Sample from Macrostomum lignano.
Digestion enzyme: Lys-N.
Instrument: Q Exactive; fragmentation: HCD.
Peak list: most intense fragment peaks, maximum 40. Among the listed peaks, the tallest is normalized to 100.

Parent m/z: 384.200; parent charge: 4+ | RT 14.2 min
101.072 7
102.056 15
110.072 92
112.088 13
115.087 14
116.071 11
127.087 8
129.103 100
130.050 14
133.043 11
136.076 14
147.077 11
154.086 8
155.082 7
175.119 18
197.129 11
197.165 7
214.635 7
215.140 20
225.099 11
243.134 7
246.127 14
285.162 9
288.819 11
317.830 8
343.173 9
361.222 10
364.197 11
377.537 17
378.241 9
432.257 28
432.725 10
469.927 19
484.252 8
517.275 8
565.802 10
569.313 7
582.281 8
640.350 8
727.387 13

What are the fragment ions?
361.222 (y3 +VRS), 432.257 (y4 +A), 569.313 (y5 +H), 285.162 (y5(2+)), 640.350 (y6 +A), 727.387 (y7 +S), 364.197 (y7(2+)), 243.134 (y7(3+)), 432.725 (y8(2+) +H), 288.819 (y8(3+)), 317.830 (y9(3+) +S), 582.281 (y11(2+) +PD), 102.056 (E immonium), 110.072 (H immonium), 112.088 (R-17 immonium)

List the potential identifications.
KLEPDSHSAHAVRS, 99%

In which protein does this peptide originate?
Ig-like domain-containing protein (BOX15_Mlig013657g1, A0A267DY46), residues 360 to 373; number of other genes with the same peptide: 4.